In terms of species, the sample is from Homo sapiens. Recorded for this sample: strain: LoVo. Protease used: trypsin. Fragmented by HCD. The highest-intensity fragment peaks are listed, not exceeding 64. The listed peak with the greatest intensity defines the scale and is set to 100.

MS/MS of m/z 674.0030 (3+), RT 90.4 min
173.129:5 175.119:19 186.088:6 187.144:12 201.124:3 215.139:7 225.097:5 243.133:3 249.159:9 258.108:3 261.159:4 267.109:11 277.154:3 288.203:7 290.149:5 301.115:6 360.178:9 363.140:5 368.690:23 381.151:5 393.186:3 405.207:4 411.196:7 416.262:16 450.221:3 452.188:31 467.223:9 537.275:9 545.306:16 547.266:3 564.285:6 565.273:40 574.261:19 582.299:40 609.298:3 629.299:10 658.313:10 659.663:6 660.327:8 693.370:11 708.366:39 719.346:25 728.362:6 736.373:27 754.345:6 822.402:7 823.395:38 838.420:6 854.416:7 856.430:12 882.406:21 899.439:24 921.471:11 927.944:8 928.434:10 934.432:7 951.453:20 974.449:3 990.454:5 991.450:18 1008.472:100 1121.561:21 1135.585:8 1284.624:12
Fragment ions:
  1008.47 y8
  565.27 b5
  708.37 y5
  823.40 y6
  452.19 b4
  736.37 b6
  719.35 b6-NH3
  899.44 b7
  368.69 b6^2
  1121.56 y9
  882.41 b7-NH3
  951.45 y7
  175.12 y1
  991.45 y8-NH3
  545.31 y4
  416.26 y3
  1284.62 y10
  267.11 b2
  537.28 a5
  249.16 internal YL-CO
  360.18 b6-NH3^2
  467.22 y7-H2O^2
  288.20 y2
  934.43 y7-NH3
  728.36 y11^2
  301.12 internal GQD
  186.09 internal NA
  381.15 b3
  990.45 y8-H2O
  363.14 b3-H2O
  277.15 internal YL
  450.22 b7^2
  258.11 internal EQ
  547.27 b5-H2O
Best match: HENAIK(carb)YLGQDYEQLR, probability 99%
Modifications: carbamylation on K6
Error: +3.1 ppm
Backbone bonds with an ion: 14 of 15
Protein: Calpain-1 catalytic subunit (CAPN1, P07384)
Location: 31-46
Observed mass: 2018.987 Da
Residues whose order the peaks leave open: H1-E2